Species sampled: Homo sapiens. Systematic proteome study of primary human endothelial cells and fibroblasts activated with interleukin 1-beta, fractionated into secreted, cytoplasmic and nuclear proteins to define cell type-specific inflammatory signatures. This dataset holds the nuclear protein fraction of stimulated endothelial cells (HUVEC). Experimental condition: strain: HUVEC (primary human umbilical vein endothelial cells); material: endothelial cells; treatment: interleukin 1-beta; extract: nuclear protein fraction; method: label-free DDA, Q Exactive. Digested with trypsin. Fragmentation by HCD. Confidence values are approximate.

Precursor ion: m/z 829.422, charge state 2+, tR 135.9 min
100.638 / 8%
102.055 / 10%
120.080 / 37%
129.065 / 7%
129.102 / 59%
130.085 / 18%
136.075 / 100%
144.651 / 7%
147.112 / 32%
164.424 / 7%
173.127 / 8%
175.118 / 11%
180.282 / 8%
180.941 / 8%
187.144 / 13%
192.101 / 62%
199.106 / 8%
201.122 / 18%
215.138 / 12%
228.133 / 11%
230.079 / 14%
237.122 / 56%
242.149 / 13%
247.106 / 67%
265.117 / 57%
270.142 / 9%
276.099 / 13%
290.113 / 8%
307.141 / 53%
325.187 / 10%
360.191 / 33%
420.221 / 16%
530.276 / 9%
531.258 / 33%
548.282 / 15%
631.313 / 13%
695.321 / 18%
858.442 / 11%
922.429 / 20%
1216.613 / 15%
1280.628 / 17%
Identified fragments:
y1-18 129.102
y1-17 130.085
Imm-Y 136.075
y1 147.112
internal IS-28 173.127
internal TI-28 187.144
internal IS 201.122
internal TI 215.138
internal LN 228.133
a2 237.122
internal QI 242.149
b2-18 247.106
b2 265.117
internal M(ox)Q 276.099
y2-17 290.113
y2 307.141
b3-18 360.191
y3 420.221
y4-18 530.276
y4-17 531.258
y4 548.282
y5 695.321
y7-64 858.442
y11 1280.628
Possible identities:
1) YTISSALNLM(ox)QIC(cam)K - firm
PTMs: oxidation on M10 and carbamidomethylation on C13
Chemical formula: C71H120N18O23S2
Calculated monoisotopic mass: 1656.8215 Da
Explained intensity: 73%
Source protein: Ribonuclease P protein subunit p30 (RPP30, P78346)
Position in protein: 168-181
Precursor neutral mass: 1656.829 Da